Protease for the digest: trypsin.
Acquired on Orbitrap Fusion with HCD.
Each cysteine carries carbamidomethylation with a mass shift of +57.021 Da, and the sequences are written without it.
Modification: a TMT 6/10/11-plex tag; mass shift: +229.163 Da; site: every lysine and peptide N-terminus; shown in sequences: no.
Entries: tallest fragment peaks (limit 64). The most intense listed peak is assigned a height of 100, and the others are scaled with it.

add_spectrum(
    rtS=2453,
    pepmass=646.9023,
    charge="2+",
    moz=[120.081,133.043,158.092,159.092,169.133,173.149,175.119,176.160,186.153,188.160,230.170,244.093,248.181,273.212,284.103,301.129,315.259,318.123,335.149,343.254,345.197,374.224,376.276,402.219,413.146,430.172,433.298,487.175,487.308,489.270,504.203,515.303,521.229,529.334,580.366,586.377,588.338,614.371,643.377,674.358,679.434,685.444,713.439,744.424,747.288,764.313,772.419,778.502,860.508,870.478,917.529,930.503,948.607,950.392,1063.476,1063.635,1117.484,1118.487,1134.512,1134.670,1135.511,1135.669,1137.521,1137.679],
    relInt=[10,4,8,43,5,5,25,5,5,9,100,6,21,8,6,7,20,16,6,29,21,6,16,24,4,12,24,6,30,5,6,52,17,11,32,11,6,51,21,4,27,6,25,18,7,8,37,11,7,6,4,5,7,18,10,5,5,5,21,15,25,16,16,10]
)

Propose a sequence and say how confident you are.
1. DGLVVFGK | 0.99

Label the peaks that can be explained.
F immonium at 120.08; whole tag at 230.17; b1 at 345.20; a2 at 374.22; y1 at 376.28; b2 at 402.22; y2 at 433.30; a3 at 487.31; b3 at 515.30; y3 at 580.37; a4 at 586.38; b4 at 614.37; y4 at 679.43; a5 at 685.44; b5 at 713.44; y5 at 778.50; b6 at 860.51; b7 at 917.53; y7 at 948.61
Probable second peptide in the scan: LWNEWCR (2+), giving y1 at 175.12; y2 at 335.15; y3 at 521.23; b2 at 529.33; b3 at 643.38; y5 at 764.31; b4 at 772.42; y6 at 950.39